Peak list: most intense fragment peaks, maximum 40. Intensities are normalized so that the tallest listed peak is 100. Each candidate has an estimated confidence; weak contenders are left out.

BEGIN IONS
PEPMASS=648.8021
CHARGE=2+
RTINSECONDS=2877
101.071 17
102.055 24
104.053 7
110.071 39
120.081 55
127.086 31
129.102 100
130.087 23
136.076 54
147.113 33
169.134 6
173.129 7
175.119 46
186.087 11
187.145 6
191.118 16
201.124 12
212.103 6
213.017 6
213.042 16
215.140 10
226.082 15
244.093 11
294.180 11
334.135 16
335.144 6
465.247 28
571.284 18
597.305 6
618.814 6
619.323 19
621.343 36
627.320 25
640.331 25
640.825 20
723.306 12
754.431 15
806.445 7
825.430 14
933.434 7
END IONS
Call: ENNNGFGVGNFK
Probability: 0.99
PTMs: none | Precursor mass error: +0.1 ppm | Backbone bonds with an ion: 6 of 11 | Protein match: 4-hydroxyphenylpyruvate dioxygenase (DPMN_100231, A0A9D4LGE7) | Position in protein: 356-367 | Species: Dreissena polymorpha
Fragment matches: a1 102.055, F immonium 120.081, y1-18 129.102, y1-17 130.087, y1 147.113, b2-18 226.082, b2 244.093, y2 294.180, y4 465.247, y6 621.343, y8 825.430

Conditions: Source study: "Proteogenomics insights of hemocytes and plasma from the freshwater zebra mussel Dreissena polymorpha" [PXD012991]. Sampled organism(s): Dreissena polymorpha. Proteins were digested with trypsin. Which instrument? Q Exactive.